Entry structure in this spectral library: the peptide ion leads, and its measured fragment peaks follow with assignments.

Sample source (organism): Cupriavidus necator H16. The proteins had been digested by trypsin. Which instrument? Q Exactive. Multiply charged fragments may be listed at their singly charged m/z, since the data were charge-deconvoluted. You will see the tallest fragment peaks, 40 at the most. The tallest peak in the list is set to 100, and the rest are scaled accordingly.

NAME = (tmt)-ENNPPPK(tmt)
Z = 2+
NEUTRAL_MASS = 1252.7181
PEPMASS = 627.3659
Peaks
110.073 <5.2>
136.077 <5.9>
145.099 <4.8>
147.078 <6.0>
157.062 <18.7>
173.151 <8.1>
175.073 <6.4>
175.120 <11.2>
186.155 <5.7>
201.124 <15.6>
230.172 <41.7> [whole tag]
272.089 <29.2>
275.083 <4.7>
290.100 <25.5>
292.167 <18.3> [int(PPP)]
301.208 <7.9>
320.163 <5.2>
331.221 <5.0> [a1]
359.215 <11.7> [b1]
376.278 <23.3> [y1]
378.183 <11.5>
447.316 <9.6>
473.258 <8.9> [b2]
473.330 <17.9> [y2]
492.226 <16.2>
512.322 <6.1>
559.306 <13.7> [a3]
570.385 <27.5> [y3]
587.301 <33.8> [b3]
667.437 <34.5> [y4]
678.328 <13.5>
684.356 <6.7> [b4]
749.363 <9.3>
850.411 <19.2>
935.480 <4.7>
1098.622 <4.4>
1099.613 <6.6>
1234.649 <5.2>
1236.706 <18.4>
1253.733 <100.0> [prec]
Assignment confidence: 99%